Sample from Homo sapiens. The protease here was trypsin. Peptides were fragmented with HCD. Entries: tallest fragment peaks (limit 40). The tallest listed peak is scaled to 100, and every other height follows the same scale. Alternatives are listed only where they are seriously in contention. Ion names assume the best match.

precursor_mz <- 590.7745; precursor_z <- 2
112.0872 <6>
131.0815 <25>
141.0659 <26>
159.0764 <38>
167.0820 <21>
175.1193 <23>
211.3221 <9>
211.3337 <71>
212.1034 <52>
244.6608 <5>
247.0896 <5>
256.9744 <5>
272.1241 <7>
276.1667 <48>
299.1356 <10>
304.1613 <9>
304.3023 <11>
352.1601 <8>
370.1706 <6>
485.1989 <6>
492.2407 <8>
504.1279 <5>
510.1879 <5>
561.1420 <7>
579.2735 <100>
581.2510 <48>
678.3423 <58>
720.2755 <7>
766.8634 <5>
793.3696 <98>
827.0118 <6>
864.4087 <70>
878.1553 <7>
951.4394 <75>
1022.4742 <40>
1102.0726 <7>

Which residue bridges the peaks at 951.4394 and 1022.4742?
The gap amounts to 71.0348; the matching residue is alanine (A) at residue mass 71.0371.

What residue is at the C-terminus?
R = arginine.

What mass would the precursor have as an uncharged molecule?
Neutral mass: 1179.534 Da; formula: (m/z − 1.00728) × 2.

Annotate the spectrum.
  175.12 y1
  276.17 y2
  492.24 y4
  579.27 y5
  678.34 y6
  793.37 y7
  864.41 y8
  951.44 y9
  1022.47 y10
  159.08 b2
  141.07 b2-H2O
  212.10 b3-H2O
  299.14 b4-H2O
  370.17 b5-H2O
  485.20 b6-H2O
  131.08 a2
  112.09 imm R-NH3

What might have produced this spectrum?
GTASADVSTDTR, very strong

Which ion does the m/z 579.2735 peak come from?
The signal at m/z 579.2735 corresponds to y5, namely the last 5 residues (STDTR), charge 1+.

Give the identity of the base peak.
The m/z 579.2735 peak is y5, meaning the last 5 residues (STDTR), charge 1+.

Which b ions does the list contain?
b2.

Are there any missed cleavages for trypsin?
None present.